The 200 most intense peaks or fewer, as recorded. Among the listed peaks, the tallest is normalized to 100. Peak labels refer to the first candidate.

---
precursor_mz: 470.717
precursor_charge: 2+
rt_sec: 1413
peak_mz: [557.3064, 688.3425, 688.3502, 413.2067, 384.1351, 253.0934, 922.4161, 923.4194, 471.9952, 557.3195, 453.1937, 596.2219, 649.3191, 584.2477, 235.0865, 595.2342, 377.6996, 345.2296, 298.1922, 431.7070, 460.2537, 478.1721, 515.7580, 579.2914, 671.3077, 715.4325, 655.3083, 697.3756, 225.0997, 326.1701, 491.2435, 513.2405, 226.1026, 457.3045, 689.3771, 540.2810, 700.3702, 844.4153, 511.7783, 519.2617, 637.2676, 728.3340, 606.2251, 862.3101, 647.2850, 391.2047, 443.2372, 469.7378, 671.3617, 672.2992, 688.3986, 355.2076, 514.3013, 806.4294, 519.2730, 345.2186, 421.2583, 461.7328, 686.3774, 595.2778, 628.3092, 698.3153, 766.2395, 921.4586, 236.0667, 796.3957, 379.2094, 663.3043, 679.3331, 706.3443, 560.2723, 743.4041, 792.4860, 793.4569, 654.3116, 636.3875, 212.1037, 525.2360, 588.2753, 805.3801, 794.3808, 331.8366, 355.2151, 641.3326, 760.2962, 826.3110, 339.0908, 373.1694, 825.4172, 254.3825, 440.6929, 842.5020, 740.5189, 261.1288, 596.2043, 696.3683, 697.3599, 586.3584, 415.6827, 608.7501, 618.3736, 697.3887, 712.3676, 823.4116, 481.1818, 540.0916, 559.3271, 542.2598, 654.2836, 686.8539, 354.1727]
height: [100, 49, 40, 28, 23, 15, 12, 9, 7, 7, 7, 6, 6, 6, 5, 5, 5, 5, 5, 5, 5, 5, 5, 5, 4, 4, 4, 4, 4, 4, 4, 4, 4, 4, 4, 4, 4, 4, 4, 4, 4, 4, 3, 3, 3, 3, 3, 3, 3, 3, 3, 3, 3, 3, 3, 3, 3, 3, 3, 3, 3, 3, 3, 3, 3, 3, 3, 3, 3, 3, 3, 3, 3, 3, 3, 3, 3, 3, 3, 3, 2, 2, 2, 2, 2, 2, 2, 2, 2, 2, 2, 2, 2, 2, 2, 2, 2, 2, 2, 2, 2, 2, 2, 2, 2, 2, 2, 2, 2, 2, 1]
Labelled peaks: 345.23 = y3, 460.25 = y4, 557.31 = y5, 688.34 = y6, 825.42 = y7, 413.21 = y7^2, 253.09 = b2, 384.14 = b3, 481.18 = b4, 596.22 = b5, 540.28 = y5-NH3, 235.09 = b2-H2O, 236.07 = b2-NH3, 225.10 = a2, 453.19 = a4, 326.17 = internal-PDI
Peptide candidates:
#1 N(deam)HMPDIGR | very strong
Chemical formula: C38H61N13O13S; Calculated mass: 939.4233 Da; Matched intensity: 43%; Bonds covered: 5 of 7; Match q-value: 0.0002; Protein match: RHS repeat-associated core domain-containing protein (D1632_15395, A0A3M7L9P9); Position in protein: 867-874; Precursor neutral mass: 939.419 Da; Residues whose order the peaks leave open: I6-R8

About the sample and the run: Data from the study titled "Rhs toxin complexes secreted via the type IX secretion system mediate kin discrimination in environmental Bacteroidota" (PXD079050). Sampled organism(s): Chryseobacterium nematophagum. The sample: material: culture supernatant (secreted proteins); genotype: wild type; time: overnight culture; extract: TCA precipitation. Digestion: trypsin. The mass spectrometer was timsTOF HT.